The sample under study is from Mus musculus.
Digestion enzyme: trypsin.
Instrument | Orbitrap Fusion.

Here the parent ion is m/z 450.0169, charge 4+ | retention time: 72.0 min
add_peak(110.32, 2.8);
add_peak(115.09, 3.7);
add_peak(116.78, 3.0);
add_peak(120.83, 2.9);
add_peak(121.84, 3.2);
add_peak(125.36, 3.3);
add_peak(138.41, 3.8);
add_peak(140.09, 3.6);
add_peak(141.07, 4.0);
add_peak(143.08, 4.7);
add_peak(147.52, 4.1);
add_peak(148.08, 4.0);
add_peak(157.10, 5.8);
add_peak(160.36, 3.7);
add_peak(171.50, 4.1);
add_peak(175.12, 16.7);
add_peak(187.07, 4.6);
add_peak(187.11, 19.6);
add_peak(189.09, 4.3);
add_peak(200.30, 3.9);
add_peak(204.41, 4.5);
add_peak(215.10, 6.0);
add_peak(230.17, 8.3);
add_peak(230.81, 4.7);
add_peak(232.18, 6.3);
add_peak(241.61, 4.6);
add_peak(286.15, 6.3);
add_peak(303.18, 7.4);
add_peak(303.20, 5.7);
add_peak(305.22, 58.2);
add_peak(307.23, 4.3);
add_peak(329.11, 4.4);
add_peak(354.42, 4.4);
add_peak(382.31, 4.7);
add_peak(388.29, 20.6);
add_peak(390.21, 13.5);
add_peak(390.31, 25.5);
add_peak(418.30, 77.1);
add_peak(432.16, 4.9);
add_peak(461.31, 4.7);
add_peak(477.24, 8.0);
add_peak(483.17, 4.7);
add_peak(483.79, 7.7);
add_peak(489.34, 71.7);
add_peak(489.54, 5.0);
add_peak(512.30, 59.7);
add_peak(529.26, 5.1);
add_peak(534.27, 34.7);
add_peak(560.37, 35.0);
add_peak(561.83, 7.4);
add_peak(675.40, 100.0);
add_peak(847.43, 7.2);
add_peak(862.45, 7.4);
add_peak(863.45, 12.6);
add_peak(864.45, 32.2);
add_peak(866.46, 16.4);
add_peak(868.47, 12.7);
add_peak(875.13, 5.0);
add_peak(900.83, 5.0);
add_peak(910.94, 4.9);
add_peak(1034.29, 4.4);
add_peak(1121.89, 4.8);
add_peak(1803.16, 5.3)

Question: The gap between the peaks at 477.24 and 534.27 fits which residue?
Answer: Gap of 57.03 observed, consistent with residue mass 57.02 for glycine (G).

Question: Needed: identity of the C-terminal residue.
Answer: Arginine, written R.

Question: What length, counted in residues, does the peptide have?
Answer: Peptide length = 12 residues.

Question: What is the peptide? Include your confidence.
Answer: [+304.2071]-LAADVGK[+304.2071]GSSQR - 0.99

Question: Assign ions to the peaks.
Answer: 175.12 y1, 303.18 y2, 390.21 y3, 477.24 y4, 534.27 y5, 483.79 y6²⁺, 512.30 y7²⁺, 561.83 y8²⁺, 418.30 b1, 489.34 b2, 560.37 b3, 675.40 b4, 286.15 y2-NH3, 390.31 a1, 115.09 internal AA-CO, 143.08 internal AA, 157.10 internal VG, 187.07 internal AD, 187.11 internal DV-CO, 215.10 internal DV, 305.22 intact tag